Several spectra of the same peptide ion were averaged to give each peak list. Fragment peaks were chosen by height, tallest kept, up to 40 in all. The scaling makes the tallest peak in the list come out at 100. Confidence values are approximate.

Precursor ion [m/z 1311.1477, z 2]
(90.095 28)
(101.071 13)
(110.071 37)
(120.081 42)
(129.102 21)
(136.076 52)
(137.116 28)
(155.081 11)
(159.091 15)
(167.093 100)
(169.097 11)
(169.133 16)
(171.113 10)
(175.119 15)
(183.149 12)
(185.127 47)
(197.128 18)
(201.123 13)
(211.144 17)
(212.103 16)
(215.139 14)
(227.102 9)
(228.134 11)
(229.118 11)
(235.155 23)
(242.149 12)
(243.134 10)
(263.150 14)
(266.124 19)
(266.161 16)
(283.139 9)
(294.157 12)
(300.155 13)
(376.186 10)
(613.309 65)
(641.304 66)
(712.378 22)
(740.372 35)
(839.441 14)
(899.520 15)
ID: LFDAH(cam)VVYEAENETPLLYIDR(cam) 0.60 / none of these 0.40
Peaks accounted for: 376.186 = b3; 641.304 = b5; 740.372 = b6; 839.441 = b7; 613.309 = a5; 712.378 = a6; 110.071 = Imm-H; 120.081 = Imm-F; 136.076 = Imm-Y

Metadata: The origin of the sample is Escherichia coli. The experiment used HCD for fragmentation.